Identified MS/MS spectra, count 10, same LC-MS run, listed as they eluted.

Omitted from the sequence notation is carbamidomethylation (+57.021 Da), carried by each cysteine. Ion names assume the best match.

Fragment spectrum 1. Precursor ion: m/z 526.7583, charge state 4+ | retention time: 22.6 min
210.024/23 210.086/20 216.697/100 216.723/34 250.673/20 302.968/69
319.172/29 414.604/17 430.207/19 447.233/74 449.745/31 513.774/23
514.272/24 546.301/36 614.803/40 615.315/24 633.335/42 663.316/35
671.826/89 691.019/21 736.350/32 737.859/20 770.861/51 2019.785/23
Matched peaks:
319.17  y3
447.23  y4
546.30  y5
633.34  y6
449.75  b8^2
513.77  b9^2
614.80  b11^2
671.83  b12^2
736.35  b13^2
430.21  y4-17
615.32  y6-18
663.32  b12-17^2
770.86  b14-18^2
514.27  b9^2 13C
ID: KRRPSGSEQSDNESVQSGR
Certainty: strong
Species: Homo sapiens

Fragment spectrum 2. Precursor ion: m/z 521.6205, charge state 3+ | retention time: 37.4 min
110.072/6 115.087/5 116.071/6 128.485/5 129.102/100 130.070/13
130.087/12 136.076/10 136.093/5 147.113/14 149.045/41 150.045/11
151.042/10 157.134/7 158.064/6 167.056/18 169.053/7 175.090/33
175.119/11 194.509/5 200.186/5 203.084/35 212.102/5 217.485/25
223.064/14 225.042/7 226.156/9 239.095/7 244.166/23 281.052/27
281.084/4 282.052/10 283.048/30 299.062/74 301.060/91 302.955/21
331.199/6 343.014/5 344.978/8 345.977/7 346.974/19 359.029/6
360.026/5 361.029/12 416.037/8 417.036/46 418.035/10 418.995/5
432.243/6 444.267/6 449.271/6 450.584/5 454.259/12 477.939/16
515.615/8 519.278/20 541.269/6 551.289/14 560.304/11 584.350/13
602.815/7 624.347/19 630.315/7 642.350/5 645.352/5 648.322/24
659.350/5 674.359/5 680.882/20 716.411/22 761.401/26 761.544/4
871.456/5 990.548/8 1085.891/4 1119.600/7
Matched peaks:
147.11  y1
244.17  y2
331.20  y3
432.24  y4
519.28  y5
648.32  y6
761.40  y7
990.55  y9
1119.60  y10
560.30  y10^2
624.35  y11^2
680.88  y12^2
454.26  y12^3
716.41  y13^2
477.94  y13^3
203.08  b2
444.27  b4
674.36  b6
129.10  y1-18
130.09  y1-17
226.16  y2-18
630.32  y6-18
551.29  y10-18^2
449.27  b8-18^2
175.09  a2
515.62  prec-18^3
ID: MALKETKLESTSPK
Certainty: very strong
Species: Homo sapiens

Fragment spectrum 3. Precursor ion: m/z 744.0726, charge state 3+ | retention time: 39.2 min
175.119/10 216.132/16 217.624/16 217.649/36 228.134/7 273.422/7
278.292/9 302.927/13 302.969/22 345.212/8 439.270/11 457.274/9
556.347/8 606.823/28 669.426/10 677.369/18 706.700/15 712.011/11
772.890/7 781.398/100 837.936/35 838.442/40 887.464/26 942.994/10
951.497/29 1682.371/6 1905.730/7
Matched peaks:
175.12  y1
606.82  y11^2
781.40  y14^2
837.94  y15^2
887.46  y16^2
951.50  y17^2
677.37  y18^3
457.27  b4
556.35  b5
669.43  b6
772.89  y14-17^2
942.99  y17-17^2
439.27  b4-18
216.13  int(SK)
228.13  int(QV)
838.44  y15^2 13C
ID: LSKQVLPHDSLPANSQPSRR
Certainty: strong
Species: Homo sapiens

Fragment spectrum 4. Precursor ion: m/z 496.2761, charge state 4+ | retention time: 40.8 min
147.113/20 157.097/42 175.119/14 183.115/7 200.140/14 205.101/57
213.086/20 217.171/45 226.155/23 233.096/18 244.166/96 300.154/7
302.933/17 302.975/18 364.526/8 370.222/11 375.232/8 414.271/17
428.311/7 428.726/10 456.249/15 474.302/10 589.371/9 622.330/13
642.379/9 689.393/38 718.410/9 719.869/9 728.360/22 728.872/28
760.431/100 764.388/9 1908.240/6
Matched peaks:
147.11  y1
244.17  y2
414.27  y4
642.38  y6
370.22  y7^2
622.33  b11^2
226.16  y2-18
300.15  int(DIA)
ID: KTLEKEAKGEEPDIAVPK
Certainty: strong
Species: Homo sapiens

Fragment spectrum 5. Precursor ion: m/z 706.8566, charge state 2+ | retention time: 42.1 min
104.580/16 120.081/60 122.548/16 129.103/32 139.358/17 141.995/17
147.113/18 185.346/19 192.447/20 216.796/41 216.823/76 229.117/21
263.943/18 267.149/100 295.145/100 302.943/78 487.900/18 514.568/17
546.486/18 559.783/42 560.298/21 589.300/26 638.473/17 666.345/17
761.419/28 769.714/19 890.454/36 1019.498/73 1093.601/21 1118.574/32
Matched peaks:
147.11  y1
761.42  y7
890.45  y8
1019.50  y9
1118.57  y10
559.78  y10^2
295.15  b2
129.10  y1-18
267.15  a2
229.12  int(VE)
120.08  Imm-F
ID: FFVEESAEKQAK
Certainty: strong
Species: Homo sapiens

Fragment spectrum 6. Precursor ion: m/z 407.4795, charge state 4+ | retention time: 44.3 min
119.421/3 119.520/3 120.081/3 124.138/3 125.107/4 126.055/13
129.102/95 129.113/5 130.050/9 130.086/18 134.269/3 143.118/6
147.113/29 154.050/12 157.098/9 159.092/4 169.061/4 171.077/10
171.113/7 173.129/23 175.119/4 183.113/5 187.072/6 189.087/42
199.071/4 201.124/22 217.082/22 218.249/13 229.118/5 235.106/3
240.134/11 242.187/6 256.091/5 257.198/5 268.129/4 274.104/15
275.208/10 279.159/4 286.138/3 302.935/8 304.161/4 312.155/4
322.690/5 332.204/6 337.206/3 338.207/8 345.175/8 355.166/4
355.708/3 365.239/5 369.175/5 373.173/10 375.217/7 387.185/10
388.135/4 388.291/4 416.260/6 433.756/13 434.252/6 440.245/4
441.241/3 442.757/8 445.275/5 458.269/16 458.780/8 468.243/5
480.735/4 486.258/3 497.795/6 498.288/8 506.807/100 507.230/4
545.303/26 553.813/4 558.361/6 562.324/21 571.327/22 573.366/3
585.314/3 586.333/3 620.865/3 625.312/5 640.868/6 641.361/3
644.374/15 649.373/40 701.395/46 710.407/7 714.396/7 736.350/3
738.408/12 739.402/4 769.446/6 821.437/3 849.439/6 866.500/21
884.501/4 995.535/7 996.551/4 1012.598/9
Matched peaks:
147.11  y1
275.21  y2
388.29  y3
573.37  y5
365.24  y6^2
1012.60  y8
506.81  y8^2
338.21  y8^3
571.33  y9^2
620.87  y10^2
649.37  y11^2
201.12  b2
387.19  b4
486.26  b5
129.10  y1-18
130.09  y1-17
257.20  y2-18
498.29  y8-17^2
562.32  y9-18^2
640.87  y11-17^2
183.11  b2-18
312.16  b3-18
369.18  b4-18
468.24  b5-18
173.13  a2
256.09  int(SEG-18)
268.13  int(EGV-18)
274.10  int(SEG)
286.14  int(EGV)
373.17  int(SEGV)
738.41  int(PWRGQL)
129.11  Imm-R
159.09  Imm-W
ID: LSEGVEPWRGQLKK
Certainty: very strong
Species: Homo sapiens

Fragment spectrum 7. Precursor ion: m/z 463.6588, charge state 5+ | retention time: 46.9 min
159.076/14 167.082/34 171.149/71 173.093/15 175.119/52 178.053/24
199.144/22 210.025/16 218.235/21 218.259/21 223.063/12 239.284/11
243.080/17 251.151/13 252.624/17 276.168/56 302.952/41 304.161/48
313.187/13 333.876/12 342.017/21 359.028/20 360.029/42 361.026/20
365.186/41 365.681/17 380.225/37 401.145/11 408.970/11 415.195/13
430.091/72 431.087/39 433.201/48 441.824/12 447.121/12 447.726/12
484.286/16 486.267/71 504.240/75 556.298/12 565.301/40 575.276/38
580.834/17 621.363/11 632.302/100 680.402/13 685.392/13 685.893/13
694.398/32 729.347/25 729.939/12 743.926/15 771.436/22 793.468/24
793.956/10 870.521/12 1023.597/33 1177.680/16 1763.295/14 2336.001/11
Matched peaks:
175.12  y1
304.16  y2
433.20  y3
504.24  y4
252.62  y4^2
575.28  y5
632.30  y6
729.35  y7
365.19  y7^2
199.14  b2
313.19  b3
793.47  b14^2
415.20  y3-18
171.15  a2
ID: VVNLHPLKKQPPSFPGAAEER
Certainty: strong
Species: Homo sapiens

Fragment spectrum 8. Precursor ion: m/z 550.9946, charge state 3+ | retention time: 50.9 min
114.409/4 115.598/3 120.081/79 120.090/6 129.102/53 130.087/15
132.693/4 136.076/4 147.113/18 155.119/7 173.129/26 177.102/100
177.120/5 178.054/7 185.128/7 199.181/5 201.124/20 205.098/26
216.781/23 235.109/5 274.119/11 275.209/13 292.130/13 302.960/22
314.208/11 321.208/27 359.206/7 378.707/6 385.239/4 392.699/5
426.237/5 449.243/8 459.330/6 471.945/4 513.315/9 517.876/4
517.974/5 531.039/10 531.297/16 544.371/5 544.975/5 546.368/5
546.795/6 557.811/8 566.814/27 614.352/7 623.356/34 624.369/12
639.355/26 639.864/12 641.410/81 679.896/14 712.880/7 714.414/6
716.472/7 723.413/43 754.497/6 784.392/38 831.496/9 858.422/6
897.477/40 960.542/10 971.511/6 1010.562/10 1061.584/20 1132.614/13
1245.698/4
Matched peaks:
147.11  y1
641.41  y5
321.21  y5^2
754.50  y6
784.39  b7
392.70  b7^2
897.48  b8
449.24  b8^2
1010.56  b9
129.10  y1-18
130.09  y1-17
679.90  b12-18^2
ID: AQRELGELIPLRQK
Certainty: strong
Species: Homo sapiens
Likely also present: GFSLLATEDKEALKK (3+), giving b2 205.10, y2 275.21, b3 292.13, y4 459.33, y7 831.50, y8 960.54, y9 1061.58, y10 1132.61, y11 1245.70

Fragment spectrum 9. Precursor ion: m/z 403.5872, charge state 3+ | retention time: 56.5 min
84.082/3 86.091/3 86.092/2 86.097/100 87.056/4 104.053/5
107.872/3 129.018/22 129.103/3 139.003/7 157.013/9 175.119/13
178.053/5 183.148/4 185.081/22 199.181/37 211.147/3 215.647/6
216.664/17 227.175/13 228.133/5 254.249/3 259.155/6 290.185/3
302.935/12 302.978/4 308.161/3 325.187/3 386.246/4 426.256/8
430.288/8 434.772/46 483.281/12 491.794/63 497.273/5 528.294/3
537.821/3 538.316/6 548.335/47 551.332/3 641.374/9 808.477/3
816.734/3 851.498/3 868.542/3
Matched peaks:
175.12  y1
430.29  y3
215.65  y3^2
386.25  y6^2
868.54  y7
434.77  y7^2
290.19  y7^3
491.79  y8^2
548.34  y9^2
227.18  b2
528.29  y4-17
641.37  y5-17
426.26  y7-17^2
483.28  y8-17^2
199.18  a2
228.13  int(LN)
325.19  int(LNP)
86.10  Imm-L/I
87.06  Imm-N
ID: ILNPLLDRVR
Certainty: very strong
Species: Homo sapiens

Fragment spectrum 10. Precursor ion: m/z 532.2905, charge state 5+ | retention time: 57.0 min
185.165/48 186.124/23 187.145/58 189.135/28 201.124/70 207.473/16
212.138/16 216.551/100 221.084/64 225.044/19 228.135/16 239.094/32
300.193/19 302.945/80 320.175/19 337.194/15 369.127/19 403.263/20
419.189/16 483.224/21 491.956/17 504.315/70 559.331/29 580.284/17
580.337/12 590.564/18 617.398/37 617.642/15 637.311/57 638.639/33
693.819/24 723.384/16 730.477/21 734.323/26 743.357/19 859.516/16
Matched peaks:
403.26  y4
504.32  y5
617.40  y6
730.48  y7
859.52  y8
201.12  b2
300.19  b3
ID: SLVLAEKGSPEDKDSEIELLTAGKK
Certainty: strong
Species: Homo sapiens

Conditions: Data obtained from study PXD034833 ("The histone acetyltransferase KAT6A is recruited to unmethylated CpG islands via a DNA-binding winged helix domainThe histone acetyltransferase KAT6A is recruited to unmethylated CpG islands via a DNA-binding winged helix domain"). Sample origin: Homo sapiens. Affinity purification–mass spectrometry to identify interaction partners of the histone acetyltransferase KAT6A. FLAG-HA-tagged wild-type KAT6A, a winged helix WH1 KQ-AA DNA-binding mutant and a FLAG-HA-GFP control were stably expressed in HEK293 cells and immunoprecipitated, in biological triplicates. Experimental condition: strain: HEK293; material: cells; extract: FLAG immunoprecipitation. Digested with trypsin. Recorded with HCD fragmentation (instrument: Q Exactive HF).